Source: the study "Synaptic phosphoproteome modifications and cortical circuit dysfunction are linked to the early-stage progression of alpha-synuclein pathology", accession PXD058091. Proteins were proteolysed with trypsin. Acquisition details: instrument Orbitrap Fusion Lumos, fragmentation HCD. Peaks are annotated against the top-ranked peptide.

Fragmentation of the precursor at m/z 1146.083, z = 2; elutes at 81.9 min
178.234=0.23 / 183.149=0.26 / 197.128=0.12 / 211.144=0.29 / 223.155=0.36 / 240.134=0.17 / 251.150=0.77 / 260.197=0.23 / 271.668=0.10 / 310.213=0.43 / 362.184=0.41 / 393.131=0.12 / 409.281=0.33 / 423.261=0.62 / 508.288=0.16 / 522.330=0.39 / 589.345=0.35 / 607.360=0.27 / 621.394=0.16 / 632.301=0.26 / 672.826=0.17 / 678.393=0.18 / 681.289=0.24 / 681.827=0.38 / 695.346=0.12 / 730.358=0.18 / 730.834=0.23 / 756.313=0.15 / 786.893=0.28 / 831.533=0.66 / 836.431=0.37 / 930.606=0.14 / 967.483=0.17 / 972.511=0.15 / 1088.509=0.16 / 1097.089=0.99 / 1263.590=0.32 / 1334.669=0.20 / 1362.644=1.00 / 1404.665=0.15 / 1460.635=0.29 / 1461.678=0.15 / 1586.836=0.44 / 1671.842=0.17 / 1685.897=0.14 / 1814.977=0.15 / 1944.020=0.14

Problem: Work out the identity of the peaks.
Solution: 1362.644 b12-H3PO4, 1097.089 parent-H3PO4^2, 251.150 b2, 831.533 y7, 423.261 y3, 1586.836 y14-H3PO4, 310.213 internal VPL, 362.184 b3-H2O, 522.330 y4, 681.827 b12-H3PO4^2, 836.431 b15-H3PO4^2, 223.155 a2, 589.345 b5-H2O, 409.281 internal VPLV, 1263.590 b11-H3PO4, 1460.635 b12, 211.144 internal PL, 786.893 b14-H3PO4^2, 607.360 b5, 183.149 internal PL-CO, 632.301 b11-H3PO4^2, 681.289 b11^2, 260.197 y2, 678.393 b6, 730.358 b13-H3PO4^2, 1671.842 b15-H3PO4, 508.288 b4, 621.394 y5, 930.606 y8, 1685.897 y15-H3PO4, 197.128 internal VP

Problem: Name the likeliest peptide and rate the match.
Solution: HLEKVAS[+79.9663]EEEEVPLVVYLK
Probability: 0.99

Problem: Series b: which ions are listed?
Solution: b2, b4, b5, b6, b11 and b12.

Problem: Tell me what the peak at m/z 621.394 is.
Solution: The identity of the m/z 621.394 peak is y5: the last 5 residues (VVYLK), charge 1+.

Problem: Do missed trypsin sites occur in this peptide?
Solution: It contains 1, located after K4.

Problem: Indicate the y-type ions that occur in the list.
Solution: y2, y3, y4, y5, y7 and y8.